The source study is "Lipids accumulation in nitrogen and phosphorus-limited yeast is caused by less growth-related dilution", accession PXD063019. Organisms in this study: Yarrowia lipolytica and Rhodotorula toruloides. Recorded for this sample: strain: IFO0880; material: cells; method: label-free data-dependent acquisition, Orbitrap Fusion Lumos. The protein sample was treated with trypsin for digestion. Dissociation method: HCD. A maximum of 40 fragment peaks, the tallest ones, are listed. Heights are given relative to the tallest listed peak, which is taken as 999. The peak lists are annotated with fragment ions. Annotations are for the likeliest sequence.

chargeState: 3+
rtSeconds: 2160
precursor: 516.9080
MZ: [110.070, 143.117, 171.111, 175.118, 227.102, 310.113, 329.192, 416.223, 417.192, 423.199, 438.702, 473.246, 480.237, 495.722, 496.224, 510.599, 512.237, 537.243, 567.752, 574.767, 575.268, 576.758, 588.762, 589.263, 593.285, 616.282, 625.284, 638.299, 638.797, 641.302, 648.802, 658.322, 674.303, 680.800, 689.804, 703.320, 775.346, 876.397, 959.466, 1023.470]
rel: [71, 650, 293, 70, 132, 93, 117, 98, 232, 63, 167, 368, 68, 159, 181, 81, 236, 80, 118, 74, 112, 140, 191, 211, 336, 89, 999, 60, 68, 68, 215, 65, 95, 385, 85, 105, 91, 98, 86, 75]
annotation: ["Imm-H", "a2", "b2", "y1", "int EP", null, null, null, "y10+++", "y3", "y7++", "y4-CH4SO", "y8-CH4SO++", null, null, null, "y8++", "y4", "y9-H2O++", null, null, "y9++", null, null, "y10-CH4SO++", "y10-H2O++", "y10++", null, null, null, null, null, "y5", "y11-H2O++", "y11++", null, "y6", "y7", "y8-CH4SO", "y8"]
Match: GLEPEFTTHNTM[Oxidation]R
Confidence: 0.99
Modified residues: oxidation on M12
Calculated monoisotopic mass: 1547.7038 Da
Error: -1.1 ppm
Intensity explained: 73%
Measured neutral mass: 1547.702 Da